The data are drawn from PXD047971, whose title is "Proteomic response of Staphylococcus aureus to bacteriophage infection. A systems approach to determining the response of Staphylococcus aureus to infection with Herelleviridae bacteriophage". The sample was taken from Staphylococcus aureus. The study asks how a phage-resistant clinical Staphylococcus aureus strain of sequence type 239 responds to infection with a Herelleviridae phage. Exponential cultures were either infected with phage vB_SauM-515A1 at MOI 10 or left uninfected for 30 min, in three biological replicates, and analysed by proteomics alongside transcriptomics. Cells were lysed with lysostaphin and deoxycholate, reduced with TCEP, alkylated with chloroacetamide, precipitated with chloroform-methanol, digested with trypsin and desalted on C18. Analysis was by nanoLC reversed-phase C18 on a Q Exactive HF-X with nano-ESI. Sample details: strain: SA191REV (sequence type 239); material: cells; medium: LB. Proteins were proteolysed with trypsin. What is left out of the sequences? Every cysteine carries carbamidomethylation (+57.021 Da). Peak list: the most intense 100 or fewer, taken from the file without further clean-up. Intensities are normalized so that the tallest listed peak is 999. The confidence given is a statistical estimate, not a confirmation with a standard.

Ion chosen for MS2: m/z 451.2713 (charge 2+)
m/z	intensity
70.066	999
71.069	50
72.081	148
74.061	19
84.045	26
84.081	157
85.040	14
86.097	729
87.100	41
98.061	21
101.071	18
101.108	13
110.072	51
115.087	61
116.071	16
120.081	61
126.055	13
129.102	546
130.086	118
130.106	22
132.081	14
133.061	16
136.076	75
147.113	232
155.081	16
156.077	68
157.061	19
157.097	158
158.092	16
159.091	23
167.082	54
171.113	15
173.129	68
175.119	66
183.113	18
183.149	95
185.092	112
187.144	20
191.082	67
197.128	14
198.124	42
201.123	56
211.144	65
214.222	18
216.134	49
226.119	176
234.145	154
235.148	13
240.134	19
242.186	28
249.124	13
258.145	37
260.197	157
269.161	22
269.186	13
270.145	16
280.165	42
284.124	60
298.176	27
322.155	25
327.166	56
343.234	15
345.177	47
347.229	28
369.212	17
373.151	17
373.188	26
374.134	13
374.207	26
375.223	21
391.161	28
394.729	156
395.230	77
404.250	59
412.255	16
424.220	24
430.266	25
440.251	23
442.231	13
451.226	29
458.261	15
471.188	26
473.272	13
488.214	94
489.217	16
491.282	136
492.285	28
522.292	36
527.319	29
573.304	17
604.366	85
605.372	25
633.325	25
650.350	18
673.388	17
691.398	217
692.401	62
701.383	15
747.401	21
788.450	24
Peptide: LPSLSGLSK
Estimated probability: 99%
Lower-ranked matches: nothing close
Mods: none
Formula: C40H72N10O13
Explained intensity: 70%
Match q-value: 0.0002
Protein: Endonuclease MutS2 (mutS2, P65495)
Residues: 62-70
Organism: Staphylococcus aureus
Precursor neutral mass: 900.528 Da
Identified fragments: 70.066 = imm P, 71.069 = imm P 13C, 84.081 = imm K-NH3, 86.097 = imm L/I, 87.100 = imm L/I 13C, 101.108 = imm K, 129.102 = y1-H2O, 130.086 = y1-NH3, 130.106 = y1-H2O 13C, 147.113 = y1, 157.097 = internal PS-CO, 167.082 = internal PS-H2O, 171.113 = internal GL, 173.129 = internal SL-CO, 183.113 = internal SL-H2O, 183.149 = a2, 185.092 = internal PS, 201.123 = internal SL, 211.144 = b2, 216.134 = y2-H2O, 234.145 = y2, 235.148 = y2 13C, 240.134 = internal LSG-H2O, 258.145 = internal LSG, 280.165 = b3-H2O, 298.176 = b3, 345.177 = internal SLSG, 347.229 = y3, 394.729 = y8++, 395.230 = y8++ 13C, 404.250 = y4, 442.231 = internal PSLSG, 473.272 = y5-H2O, 491.282 = y5, 492.285 = y5 13C, 604.366 = y6, 605.372 = y6 13C, 673.388 = y7-H2O, 691.398 = y7, 692.401 = y7 13C, 788.450 = y8